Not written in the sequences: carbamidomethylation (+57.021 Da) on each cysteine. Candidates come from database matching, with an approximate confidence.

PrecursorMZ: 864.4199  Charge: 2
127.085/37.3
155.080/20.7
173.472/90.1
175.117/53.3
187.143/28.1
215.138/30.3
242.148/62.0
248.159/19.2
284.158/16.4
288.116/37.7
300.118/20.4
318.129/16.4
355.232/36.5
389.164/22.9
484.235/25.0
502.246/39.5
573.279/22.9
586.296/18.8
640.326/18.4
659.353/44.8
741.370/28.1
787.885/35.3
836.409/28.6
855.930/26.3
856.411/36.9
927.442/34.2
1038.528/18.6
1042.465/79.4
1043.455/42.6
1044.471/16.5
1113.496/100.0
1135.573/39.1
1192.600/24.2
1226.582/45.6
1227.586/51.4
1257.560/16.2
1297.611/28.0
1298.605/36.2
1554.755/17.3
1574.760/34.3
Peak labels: y2 at 248.16 | y6 at 640.33 | y7 at 741.37 | y8 at 856.41 | y9 at 927.44 | y10 at 1042.47 | y11 at 1113.50 | y12 at 1226.58 | y13 at 1297.61 | b2 at 215.14 | b5 at 502.25 | b3-H2O at 284.16 | b5-H2O at 484.24 | a2 at 187.14 | int(SEA) at 288.12 | int(TSE-H2O) at 300.12 | int(TSE) at 318.13 | int(TSEA) at 389.16 | y12 13C at 1227.59 | y13 13C at 1298.61
Candidate: ITSEALADADTGTSFTK, 0.99
Chemical formula: C73H118N18O30 | Calculated mass: 1726.8261 Da | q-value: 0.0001 | Precursor neutral mass: 1726.825 Da | Order not shown by the fragments: I1-T2, S3-E4, G12-F15, T16-K17

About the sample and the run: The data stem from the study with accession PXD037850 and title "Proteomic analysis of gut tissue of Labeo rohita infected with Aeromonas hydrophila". Sample species: Labeo rohita. Sample conditions: material: intestine tissue; treatment: vehicle (PBS injection); time: 48 hours post infection. Proteins were subjected to digestion with trypsin. MS instrument: Orbitrap Fusion | fragmentation: HCD.